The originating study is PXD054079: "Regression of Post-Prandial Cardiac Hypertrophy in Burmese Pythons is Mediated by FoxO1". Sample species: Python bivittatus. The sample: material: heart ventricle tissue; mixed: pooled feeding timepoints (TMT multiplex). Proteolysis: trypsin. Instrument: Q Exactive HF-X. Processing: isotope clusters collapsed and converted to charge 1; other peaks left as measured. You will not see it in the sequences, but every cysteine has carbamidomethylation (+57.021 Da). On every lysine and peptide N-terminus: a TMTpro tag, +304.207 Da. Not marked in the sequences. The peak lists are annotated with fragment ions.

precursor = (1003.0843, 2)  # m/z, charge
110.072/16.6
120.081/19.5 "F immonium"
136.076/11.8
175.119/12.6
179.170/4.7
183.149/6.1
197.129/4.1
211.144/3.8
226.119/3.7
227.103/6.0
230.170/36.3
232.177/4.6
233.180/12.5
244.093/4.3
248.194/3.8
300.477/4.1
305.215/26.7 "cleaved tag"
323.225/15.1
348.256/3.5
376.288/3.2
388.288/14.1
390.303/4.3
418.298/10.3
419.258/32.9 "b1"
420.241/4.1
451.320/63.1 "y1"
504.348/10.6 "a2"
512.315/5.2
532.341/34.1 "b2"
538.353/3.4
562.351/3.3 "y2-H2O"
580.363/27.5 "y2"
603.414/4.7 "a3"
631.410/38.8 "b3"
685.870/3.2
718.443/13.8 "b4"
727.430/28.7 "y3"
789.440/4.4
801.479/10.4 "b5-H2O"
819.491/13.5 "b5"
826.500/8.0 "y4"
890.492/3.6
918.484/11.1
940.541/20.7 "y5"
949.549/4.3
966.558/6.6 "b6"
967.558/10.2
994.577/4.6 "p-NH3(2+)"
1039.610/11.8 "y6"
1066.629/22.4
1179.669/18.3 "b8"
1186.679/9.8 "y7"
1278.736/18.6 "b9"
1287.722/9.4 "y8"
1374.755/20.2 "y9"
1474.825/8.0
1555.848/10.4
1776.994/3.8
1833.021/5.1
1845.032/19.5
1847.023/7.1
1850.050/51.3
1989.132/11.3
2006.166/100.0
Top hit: NLVSTFVNVFEK, 99%
Modifications: only the fixed ones
Molecular formula: C81[13C]14H151N17[15N]4O25
Calculated mass: 2004.1541 Da
Mass error: -0.0 ppm
Share of listed intensity explained: 49%
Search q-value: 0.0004
Observed mass: 2004.154 Da